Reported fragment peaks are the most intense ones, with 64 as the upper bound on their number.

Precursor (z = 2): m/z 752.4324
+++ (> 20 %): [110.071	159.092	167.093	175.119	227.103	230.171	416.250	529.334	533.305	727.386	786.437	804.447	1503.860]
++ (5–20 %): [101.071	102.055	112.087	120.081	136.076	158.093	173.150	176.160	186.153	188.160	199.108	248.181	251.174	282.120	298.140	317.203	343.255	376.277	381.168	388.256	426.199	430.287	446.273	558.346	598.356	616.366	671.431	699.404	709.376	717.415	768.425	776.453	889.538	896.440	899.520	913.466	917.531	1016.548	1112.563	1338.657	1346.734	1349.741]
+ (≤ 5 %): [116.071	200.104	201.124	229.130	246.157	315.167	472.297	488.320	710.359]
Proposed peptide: [TMT6plex]-SLQISEELLSR
P(correct): 90%
Formula: C62[13C]4H115N16[15N]O22 | Calculated monoisotopic mass: 1502.8507 Da | Precursor error: -0.3 ppm | Explained intensity: 28% | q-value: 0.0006 | Protein's organism: Homo sapiens | Precursor neutral mass: 1502.850 Da | Residues the ladder does not order: S5-E7, L8-S10
Annotation: 101.071 -> Q immonium, 102.055 -> E immonium, 112.087 -> R-17 immonium, 158.093 -> y1-17, 175.119 -> y1, 230.171 -> intact tag, 317.203 -> b1, 430.287 -> b2, 488.320 -> y4, 558.346 -> b3, 671.431 -> b4, 1016.548 -> b7, 1503.860 -> precursor

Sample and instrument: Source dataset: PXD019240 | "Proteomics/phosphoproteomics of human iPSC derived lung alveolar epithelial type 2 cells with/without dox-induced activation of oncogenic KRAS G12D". The biological source of the sample is Homo sapiens. The sample: strain: iPSC line with NKX2-1 GFP and SFTPC tdTomato reporters; material: iPSC-derived alveolar epithelial type 2 cells; genotype: doxycycline-inducible KRAS G12D in AAVS1; extract: whole proteome; tmt mix: doxycycline vs vehicle. Digestion enzyme: trypsin. The measurements were made on Q Exactive HF-X. Fragment peaks have been charge-reduced to 1+ wherever their charge could be determined.